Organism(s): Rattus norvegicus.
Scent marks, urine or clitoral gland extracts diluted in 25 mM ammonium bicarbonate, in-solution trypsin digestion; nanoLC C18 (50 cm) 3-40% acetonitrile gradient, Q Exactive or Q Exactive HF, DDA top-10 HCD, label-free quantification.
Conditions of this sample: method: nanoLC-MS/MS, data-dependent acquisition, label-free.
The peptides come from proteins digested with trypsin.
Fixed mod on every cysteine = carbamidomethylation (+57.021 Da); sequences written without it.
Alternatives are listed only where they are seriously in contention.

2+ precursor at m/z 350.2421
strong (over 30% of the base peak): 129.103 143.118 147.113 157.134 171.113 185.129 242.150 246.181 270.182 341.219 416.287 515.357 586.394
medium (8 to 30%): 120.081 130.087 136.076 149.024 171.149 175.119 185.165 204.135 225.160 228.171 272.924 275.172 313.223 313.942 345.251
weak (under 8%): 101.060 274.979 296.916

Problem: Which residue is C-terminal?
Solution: Lysine, symbol K.

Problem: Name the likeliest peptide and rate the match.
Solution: LAVAVVK (prob. 99%)

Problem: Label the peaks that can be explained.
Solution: 147.113 (y1+ +K), 246.181 (y2+ +V), 345.251 (y3+ +V), 416.287 (y4+ +A), 515.357 (y5+ +V), 586.394 (y6+ +A), 185.129 (b2+ +LA), 129.103 (y1-H2O+), 130.087 (y1-NH3+), 228.171 (y2-H2O+), 157.134 (a2+), 143.118 (int AV-CO), 171.113 (int AV), 242.150 (int AVA), 270.182 (int VAV), 341.219 (int AVAV)

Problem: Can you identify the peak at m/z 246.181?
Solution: m/z 246.181: y2+, the last 2 residues (VK), charge 1+.

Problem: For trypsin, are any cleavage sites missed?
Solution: No, none.

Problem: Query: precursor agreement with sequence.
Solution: Calculation gives m/z 350.2418, hence an error of +0.8 ppm.